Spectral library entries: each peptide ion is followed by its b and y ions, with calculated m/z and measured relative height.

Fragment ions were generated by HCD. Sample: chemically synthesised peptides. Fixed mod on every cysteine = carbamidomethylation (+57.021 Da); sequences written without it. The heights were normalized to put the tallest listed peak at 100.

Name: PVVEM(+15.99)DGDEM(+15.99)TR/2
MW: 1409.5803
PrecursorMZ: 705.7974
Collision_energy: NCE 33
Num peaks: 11
175.119 60 y1
197.128 100 b2
296.197 27 b3
425.239 9 b4
552.245 13 y4
572.275 7 b5
724.293 22 y6
839.320 27 y7
986.355 17 y8
1115.398 34 y9
1214.466 37 y10

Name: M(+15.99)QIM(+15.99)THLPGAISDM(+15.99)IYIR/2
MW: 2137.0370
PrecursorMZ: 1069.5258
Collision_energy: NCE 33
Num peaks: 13
175.119 30 y1
276.101 23 b2
288.203 9 y2
389.185 26 b3
536.221 7 b4
564.350 5 y4
711.386 10 y5
774.327 16 b6
887.411 13 b7
913.445 8 y7
1251.640 100 y11
1364.724 18 y12
1501.783 13 y13

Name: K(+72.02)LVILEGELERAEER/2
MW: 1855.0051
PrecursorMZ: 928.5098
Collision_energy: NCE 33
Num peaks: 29
175.119 80 y1
304.162 84 y2
314.207 72 b2
413.276 100 b3
433.204 4 y3
451.738 7 y7^2
504.241 19 y4
516.259 2 y8^2
526.360 18 b4
544.770 51 y9^2
609.291 5 y10^2
639.444 7 b5
660.342 15 y5
665.833 8 y11^2
722.376 13 y12^2
768.487 5 b6
771.910 17 y13^2
789.385 5 y6
828.452 9 y14^2
954.551 2 b8
1088.533 25 y9
1217.576 12 y10
1330.660 21 y11
1352.778 8 b11
1443.744 13 y12
1542.812 5 y13
1552.858 42 b13
1655.896 3 y14
1681.901 25 b14

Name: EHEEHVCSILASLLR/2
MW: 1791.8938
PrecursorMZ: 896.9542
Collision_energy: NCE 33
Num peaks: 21
175.119 39 y1
267.109 59 b2
288.203 7 y2
396.151 48 b3
401.287 5 y3
488.319 12 y4
525.194 27 b4
559.356 18 y5
634.861 11 y11^2
662.253 26 b5
672.440 19 y6
761.321 17 b6
763.903 11 y13^2
785.524 9 y7
832.433 14 y14^2
872.556 22 y8
1032.587 100 y9
1131.655 55 y10
1268.714 51 y11
1397.757 32 y12
1526.800 16 y13

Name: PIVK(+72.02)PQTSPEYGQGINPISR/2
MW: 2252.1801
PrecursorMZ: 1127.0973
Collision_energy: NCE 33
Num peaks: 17
175.119 14 y1
211.144 75 b2
262.151 6 y2
310.213 58 b3
472.288 13 y4
510.329 28 b4
586.331 27 y5
756.436 11 y7
872.437 14 y16^2
941.516 14 y9
972.495 9 y17^2
1104.580 12 y10
1330.675 57 y12
1417.707 24 y13
1518.755 16 y14
1743.866 100 y16
1943.982 7 y17

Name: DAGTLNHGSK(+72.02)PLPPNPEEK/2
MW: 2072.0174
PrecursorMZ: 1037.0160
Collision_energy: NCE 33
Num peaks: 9
147.113 23 y1
276.155 14 y2
502.251 54 y4
709.326 12 b7
713.346 14 y6
810.399 100 y7
853.380 10 b9
1053.496 26 b10
1263.633 43 b12

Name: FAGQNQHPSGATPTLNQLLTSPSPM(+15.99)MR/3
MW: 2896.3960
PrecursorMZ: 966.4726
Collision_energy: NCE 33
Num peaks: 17
175.119 40 y1
219.113 17 b2
227.101 19 y3^2
550.248 10 y4
697.826 12 b14^2
734.332 93 y6
783.353 49 b7
821.364 49 y7
875.419 24 b17^2
922.412 100 y8
931.961 9 b18^2
967.438 33 b9
1035.496 59 y9
1095.497 26 b11
1148.580 13 y10
1196.544 56 b12
1507.729 11 b15

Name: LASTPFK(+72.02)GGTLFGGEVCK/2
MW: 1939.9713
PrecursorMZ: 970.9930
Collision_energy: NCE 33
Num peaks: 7
147.113 54 y1
185.128 100 b2
272.160 34 b3
592.276 23 y5
649.297 36 y6
1067.519 28 y10
1124.541 49 y11

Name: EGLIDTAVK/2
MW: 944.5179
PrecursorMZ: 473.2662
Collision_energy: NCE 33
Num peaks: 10
147.113 100 y1
187.071 8 b2
246.181 31 y2
300.155 2 b3
317.218 7 y3
418.266 19 y4
533.293 54 y5
646.377 26 y6
759.461 4 y7
816.483 10 y8

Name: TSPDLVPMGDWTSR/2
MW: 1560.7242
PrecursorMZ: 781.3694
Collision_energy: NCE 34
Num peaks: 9
175.119 3 y1
189.087 1 b2
286.140 100 b3
514.251 1 b5
549.278 2 y4
613.319 1 b6
852.367 1 y7
949.420 10 y8
1048.488 1 y9

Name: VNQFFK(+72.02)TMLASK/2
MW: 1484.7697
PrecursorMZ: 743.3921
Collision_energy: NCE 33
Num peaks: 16
147.113 31 y1
214.119 48 b2
234.145 39 y2
305.182 46 y3
342.177 51 b3
418.266 38 y4
489.246 8 b4
499.273 5 y8^2
549.307 34 y5
650.354 75 y6
850.470 63 y7
937.478 13 b7
997.539 100 y8
1144.607 70 y9
1272.666 18 y10
1386.709 3 y11